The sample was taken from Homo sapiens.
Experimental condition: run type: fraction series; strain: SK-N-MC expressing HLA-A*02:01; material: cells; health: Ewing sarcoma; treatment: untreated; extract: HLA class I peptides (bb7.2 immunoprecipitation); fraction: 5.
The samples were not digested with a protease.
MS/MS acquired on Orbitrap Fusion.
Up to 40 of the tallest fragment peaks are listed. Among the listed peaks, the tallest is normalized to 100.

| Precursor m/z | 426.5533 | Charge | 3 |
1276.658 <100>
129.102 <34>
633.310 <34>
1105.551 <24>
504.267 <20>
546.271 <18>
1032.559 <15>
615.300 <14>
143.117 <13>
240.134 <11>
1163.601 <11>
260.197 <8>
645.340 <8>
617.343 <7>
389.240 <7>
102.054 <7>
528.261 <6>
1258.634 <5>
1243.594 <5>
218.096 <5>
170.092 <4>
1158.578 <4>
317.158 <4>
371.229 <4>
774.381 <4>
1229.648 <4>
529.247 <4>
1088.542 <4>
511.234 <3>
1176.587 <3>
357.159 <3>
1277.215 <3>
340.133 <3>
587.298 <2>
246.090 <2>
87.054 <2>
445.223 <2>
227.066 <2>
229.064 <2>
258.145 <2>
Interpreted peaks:
- 633.310: y5
- 504.267: y4
- 546.271: b5
- 1032.559: y9
- 615.300: y5-H2O
- 240.134: internal EK-H2O
- 1163.601: y10
- 260.197: y2
- 645.340: b6
- 617.343: a6
- 389.240: y3
- 102.054: immonium E
- 528.261: b5-H2O
- 218.096: a2
- 317.158: y5 2+
- 371.229: y3-H2O
- 774.381: b7
- 529.247: b5-NH3
- 357.159: b3-NH3
- 246.090: b2
- 87.054: a1
- 445.223: b4
- 229.064: b2-NH3
- 258.145: internal EK
Top hit: NMKATVEDEKL
Certainty: 0.99
Modified residues: none
Elemental formula: C53H92N14O20S
Share of listed intensity explained: 49%
Cleavages seen: 8 of 10
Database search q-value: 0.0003
Protein: Heat shock cognate 71 kDa protein (HSPA8, P11142)
Protein positions: 548-558
Species: Homo sapiens
Measured neutral mass: 1276.638 Da